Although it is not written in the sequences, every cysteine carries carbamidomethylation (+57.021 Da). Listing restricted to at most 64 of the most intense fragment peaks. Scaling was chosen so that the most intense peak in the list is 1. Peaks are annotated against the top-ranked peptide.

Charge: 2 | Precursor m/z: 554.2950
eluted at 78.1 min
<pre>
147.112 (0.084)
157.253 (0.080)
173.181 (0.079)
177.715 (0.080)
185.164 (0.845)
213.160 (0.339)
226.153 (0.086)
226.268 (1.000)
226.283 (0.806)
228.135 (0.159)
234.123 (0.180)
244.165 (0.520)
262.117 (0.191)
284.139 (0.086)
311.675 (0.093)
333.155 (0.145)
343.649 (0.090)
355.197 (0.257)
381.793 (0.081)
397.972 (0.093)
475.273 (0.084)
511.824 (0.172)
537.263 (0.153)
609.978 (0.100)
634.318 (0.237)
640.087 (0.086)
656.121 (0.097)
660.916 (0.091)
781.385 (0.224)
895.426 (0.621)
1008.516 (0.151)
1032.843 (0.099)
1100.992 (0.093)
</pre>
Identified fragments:
147.11	y1
185.16	a2
213.16	b2
226.15	y2-H2O
228.14	LN internal
234.12	NF-CO internal
244.17	y2
262.12	NF internal
333.16	NFA internal
355.20	y3-H2O
634.32	y5
781.39	y6
895.43	y7
1008.52	y8
Candidate sequences:
  VLNFAW[+3.9949]EPK: probable
Mass error: -0.5 ppm | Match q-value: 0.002 | Protein's organism: Chlamydomonas reinhardtii | Order not shown by the fragments: A5-E7

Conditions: The study covers Synechocystis sp. PCC 6803 and Chlamydomonas reinhardtii. Conditions of this sample: extract: co-immunoprecipitation eluate, in-gel trypsin digest. The enzyme used for digestion was trypsin. Precursor fragmentation: HCD.